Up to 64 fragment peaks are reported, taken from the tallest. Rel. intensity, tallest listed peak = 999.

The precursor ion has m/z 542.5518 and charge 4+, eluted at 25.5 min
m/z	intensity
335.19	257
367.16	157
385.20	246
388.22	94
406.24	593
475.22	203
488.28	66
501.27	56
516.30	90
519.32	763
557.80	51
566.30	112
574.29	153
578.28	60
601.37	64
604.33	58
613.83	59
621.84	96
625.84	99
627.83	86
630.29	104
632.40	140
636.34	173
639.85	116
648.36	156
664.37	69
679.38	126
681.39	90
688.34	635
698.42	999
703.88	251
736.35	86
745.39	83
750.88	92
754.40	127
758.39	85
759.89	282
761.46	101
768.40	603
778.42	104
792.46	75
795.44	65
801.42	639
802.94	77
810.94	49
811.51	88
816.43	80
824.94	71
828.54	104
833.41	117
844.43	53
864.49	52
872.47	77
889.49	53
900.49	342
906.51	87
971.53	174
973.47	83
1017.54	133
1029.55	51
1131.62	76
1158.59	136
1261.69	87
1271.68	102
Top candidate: TYLK(+57.02)TNKPQFQEIIASTK
ID confidence: 50%
Could also be: (+57.02)-TYLKTNKPQFQEIIASTK (prob. 20%); none of these (prob. 30%)
The site of the modification is ambiguous.
Peak labels (top candidate): y3 335.19; y4-18 388.22; y5 519.32; b9-17(2+) 557.80; PQFQE internal 630.29; y6 632.40; b10(2+) 639.85; b5 664.37; b11(2+) 703.88; b12-17(2+) 759.89; b12(2+) 768.40; b6 778.42; y14(2+) 802.94; b13-17(2+) 816.43; b13(2+) 824.94; y8-17 872.47; y8 889.49; b7 906.51; b9 1131.62; y11 1261.69

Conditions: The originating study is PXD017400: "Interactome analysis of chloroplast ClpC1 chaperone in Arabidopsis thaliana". The biological material was derived from Arabidopsis thaliana. Experimental condition: material: rosette leaf, StrepTactin affinity eluate. Digest: trypsin. Spectra were acquired on Q Exactive.